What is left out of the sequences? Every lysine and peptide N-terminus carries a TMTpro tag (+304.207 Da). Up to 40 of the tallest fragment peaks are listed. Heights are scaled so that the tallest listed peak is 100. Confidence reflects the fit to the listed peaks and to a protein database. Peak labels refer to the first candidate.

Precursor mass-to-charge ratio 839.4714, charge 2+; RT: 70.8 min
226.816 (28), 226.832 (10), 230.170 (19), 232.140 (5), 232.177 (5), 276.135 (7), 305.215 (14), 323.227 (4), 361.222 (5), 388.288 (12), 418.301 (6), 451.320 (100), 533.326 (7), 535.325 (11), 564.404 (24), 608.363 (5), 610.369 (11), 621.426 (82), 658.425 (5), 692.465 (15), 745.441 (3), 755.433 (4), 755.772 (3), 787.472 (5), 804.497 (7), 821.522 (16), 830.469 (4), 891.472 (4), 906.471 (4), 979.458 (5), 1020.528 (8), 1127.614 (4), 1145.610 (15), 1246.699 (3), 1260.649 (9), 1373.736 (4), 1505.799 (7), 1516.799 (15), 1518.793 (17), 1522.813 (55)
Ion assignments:
| m/z | ion |
|---|---|
| 305.215 | intact tag |
| 418.301 | b1 |
| 533.326 | b2 |
| 658.425 | y6 |
| 787.472 | y7 |
| 830.469 | parent-H2O^2 |
| 891.472 | b5 |
| 1020.528 | b6 |
| 1127.614 | y10-H2O |
| 1145.610 | y10 |
| 1246.699 | b8 |
| 1260.649 | y11 |
Candidates:
1) IDQTEEILGVTR (prob. 0.90)
Mass error: +0.8 ppm
Bonds covered: 5 of 11
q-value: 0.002
Measured neutral mass: 1676.928 Da

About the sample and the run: Proteins were digested with trypsin. MS used: Orbitrap Fusion Lumos.